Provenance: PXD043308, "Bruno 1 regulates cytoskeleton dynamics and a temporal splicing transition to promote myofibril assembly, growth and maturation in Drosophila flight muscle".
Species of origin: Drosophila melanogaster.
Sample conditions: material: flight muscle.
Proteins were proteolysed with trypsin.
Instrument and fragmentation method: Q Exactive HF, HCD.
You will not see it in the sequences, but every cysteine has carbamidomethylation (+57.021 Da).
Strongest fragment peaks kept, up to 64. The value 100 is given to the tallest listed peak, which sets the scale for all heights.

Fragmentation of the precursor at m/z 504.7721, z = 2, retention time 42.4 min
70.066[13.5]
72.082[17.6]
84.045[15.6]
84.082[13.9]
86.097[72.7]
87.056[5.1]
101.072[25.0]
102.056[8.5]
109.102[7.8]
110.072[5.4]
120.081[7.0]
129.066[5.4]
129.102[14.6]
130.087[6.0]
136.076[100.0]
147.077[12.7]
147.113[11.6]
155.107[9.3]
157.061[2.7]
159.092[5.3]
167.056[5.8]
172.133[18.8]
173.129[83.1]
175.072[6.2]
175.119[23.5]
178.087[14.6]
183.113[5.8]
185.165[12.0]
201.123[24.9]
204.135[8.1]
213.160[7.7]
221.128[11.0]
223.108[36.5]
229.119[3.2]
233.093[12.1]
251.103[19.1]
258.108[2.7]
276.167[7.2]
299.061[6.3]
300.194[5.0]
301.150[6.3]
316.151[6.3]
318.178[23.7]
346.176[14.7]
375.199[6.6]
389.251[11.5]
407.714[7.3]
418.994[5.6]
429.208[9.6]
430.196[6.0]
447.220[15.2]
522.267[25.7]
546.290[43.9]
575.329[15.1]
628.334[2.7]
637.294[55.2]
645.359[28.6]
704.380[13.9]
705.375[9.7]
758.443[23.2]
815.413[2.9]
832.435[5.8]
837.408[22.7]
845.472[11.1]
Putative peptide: YSLVVENGK - almost certain
Monoisotopic mass: 1007.5288 Da
Precursor mass error: +0.9 ppm
Explained intensity: 64%
Cleavages seen: 8 of 8
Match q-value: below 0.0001
From protein: Peroxiredoxin-5 (Prx5, Q960M4)
Residues: 158-166
Precursor neutral mass: 1007.530 Da
Fragment assignments: 136.076 imm(Y), 173.129 int SL-CO, 86.097 imm(L/I), 546.290 y(5), 223.108 a(2), 645.359 y(6), 201.123 int SL, 318.178 y(3), 758.443 y(7), 251.103 b(2), 72.082 imm(V), 84.045 imm(E-H2O), 447.220 y(4), 346.176 b(3)-H2O, 129.102 y(1)-H2O, 84.082 imm(K-NH3), 233.093 b(2)-H2O, 185.165 int LV-CO, 147.113 y(1), 845.472 y(8), 429.208 y(4)-H2O, 102.056 imm(E), 204.135 y(2), 213.160 int LV, 301.150 y(3)-NH3, 130.087 y(1)-NH3, 430.196 y(4)-NH3, 183.113 int SL-H2O, 87.056 imm(N), 300.194 int SLV, 229.119 int VE, 628.334 y(6)-NH3